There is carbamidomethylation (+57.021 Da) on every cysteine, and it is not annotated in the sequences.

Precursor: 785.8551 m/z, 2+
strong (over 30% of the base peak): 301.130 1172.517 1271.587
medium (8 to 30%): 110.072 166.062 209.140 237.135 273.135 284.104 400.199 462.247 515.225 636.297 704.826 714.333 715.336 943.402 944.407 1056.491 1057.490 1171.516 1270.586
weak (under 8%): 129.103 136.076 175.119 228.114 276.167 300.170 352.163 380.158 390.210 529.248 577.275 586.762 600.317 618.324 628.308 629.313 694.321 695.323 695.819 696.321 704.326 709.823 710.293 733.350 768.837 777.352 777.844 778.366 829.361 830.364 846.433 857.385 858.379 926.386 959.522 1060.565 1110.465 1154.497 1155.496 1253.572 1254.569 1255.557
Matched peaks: 175.119 y1, 276.167 y2, 462.247 y3, 577.275 y4, 714.333 y5, 829.361 y6, 943.402 y7, 1056.491 y8, 1171.516 y9, 1270.586 y10, 704.326 y11^2, 301.130 b2, 400.199 b3, 515.225 b4, 628.308 b5, 857.385 b7, 696.321 y5-18, 926.386 y7-17, 1154.497 y9-17, 695.323 y11-18^2, 273.135 a2, 600.317 a5, 209.140 internal-HV-28, 237.135 internal-HV, 352.163 internal-HVD, 110.072 Imm-H, 136.076 Imm-Y, 695.819 y11-18^2 isotope
Best candidate: YHVDINDHDWTR
Confidence: confident, 99%
Molecular formula: C69H95N21O22; Cleavages seen: 11 of 11; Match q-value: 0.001; Protein match: Semenogelin-2 (SEMG2, Q02383); Species: Homo sapiens; Precursor neutral mass: 1569.696 Da

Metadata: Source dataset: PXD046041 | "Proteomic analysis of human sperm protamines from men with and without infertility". Sample species: Homo sapiens. The sample: material: sperm; extract: acid-extracted protamines, gel bands of protamine 1 and 2. The enzyme used for digestion was trypsin. Measured on Orbitrap Fusion Lumos.